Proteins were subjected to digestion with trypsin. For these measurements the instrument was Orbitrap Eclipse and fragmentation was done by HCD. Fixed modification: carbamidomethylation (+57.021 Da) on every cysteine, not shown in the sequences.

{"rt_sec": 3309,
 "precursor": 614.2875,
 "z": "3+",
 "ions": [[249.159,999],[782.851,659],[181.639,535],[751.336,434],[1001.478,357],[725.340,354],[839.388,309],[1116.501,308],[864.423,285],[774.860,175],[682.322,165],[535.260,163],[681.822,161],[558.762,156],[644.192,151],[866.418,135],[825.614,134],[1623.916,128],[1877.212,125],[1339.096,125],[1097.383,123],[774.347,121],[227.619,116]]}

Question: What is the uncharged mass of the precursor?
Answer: 1839.841 Da, the result of (m/z minus 1.00728) times 3.

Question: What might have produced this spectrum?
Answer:
1. YLN(deam)SFVDHLSEWSSR - good

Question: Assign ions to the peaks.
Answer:
535.260,y4
751.336,y6
864.423,y7
1001.478,y8
1116.501,y9
558.762,y9(2+)
681.822,y11(2+)
782.851,y13(2+)
839.388,y14(2+)
725.340,b6
774.347,y13-17(2+)
249.159,a2
682.322,y11(2+)+i

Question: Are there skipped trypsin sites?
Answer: Zero missed sites.

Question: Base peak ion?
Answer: Assignment for m/z 249.159: a2, i.e. the first 2 residues (YL), charge 1+, minus CO.